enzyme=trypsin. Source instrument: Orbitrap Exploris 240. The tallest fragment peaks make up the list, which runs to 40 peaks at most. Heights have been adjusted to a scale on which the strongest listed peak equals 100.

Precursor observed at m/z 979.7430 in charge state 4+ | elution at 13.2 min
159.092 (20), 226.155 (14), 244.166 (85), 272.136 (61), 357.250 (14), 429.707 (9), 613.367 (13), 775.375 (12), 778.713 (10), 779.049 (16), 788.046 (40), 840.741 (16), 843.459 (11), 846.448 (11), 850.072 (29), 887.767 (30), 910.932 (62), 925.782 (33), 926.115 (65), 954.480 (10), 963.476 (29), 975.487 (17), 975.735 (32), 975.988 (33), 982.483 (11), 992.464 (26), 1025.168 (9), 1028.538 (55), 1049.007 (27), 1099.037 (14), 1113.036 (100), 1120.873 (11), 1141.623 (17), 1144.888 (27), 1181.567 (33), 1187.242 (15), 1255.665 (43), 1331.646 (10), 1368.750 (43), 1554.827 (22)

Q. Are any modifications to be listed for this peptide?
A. Nope.

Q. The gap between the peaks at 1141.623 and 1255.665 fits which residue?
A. Difference 114.042, in line with asparagine (N) (residue mass 114.043).

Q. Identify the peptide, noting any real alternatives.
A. RDPMAMRPFIGYNVGDYLQHWLNIGQTEGAQLPK, probability 99%

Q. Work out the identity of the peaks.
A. 244.166 is y2, 357.250 is y3, 613.367 is y6, 843.459 is y8, 1028.538 is y10, 1141.623 is y11, 1255.665 is y12, 1368.750 is y13, 1554.827 is y14, 846.448 is y15^2+, 272.136 is b2, 429.707 is b7^2+, 775.375 is b13^2+, 910.932 is b16^2+, 992.464 is b17^2+, 1049.007 is b18^2+, 1113.036 is b19^2+, 1181.567 is b20^2+, 788.046 is b20^3+, 850.072 is b21^3+, 887.767 is b22^3+, 925.782 is b23^3+, 963.476 is b24^3+, 982.483 is b25^3+, 1025.168 is b26^3+, 1120.873 is b29^3+, 1187.242 is b31^3+, 226.155 is y2-H2O, 975.487 is parent-NH3^4+, 159.092 is immonium W, 926.115 is b23^3+ iso1, 975.735 is parent-NH3^4+ iso1, 975.988 is parent-NH3^4+ iso2

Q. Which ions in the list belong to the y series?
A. y2, y3, y6, y8, y10, y11, y12, y13, y14 and y15.